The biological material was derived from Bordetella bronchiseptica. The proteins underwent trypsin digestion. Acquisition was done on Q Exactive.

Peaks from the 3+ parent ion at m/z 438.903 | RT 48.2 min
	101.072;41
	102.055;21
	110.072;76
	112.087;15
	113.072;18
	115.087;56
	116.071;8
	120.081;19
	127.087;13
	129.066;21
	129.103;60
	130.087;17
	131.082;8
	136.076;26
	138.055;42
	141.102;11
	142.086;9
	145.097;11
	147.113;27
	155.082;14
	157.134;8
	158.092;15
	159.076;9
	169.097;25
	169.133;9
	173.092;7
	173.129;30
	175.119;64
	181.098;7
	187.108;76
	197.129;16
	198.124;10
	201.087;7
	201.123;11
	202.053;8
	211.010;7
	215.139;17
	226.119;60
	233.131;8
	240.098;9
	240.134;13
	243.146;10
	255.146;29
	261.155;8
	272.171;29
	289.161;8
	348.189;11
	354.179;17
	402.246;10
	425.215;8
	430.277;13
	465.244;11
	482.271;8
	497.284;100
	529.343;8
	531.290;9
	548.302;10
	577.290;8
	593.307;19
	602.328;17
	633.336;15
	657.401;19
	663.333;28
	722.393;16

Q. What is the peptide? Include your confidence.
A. APAPQQPQPQPR
Certainty: confident

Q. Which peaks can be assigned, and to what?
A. 175.119 [y1] | 272.171 [y2] | 497.284 [y4] | 722.393 [y6] | 169.097 [b2] | 240.134 [b3] | 465.244 [b5] | 593.307 [b6] | 158.092 [y1-NH3] | 255.146 [y2-NH3] | 141.102 [a2] | 354.179 [int(PQQ)] | 425.215 [int(APQQ)] | 101.072 [imm Q] | 112.087 [imm R-NH3]

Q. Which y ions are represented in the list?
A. y1, y2, y4 and y6.

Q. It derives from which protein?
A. Chaperone SurA (surA, Q7WG19), residues 205 to 216.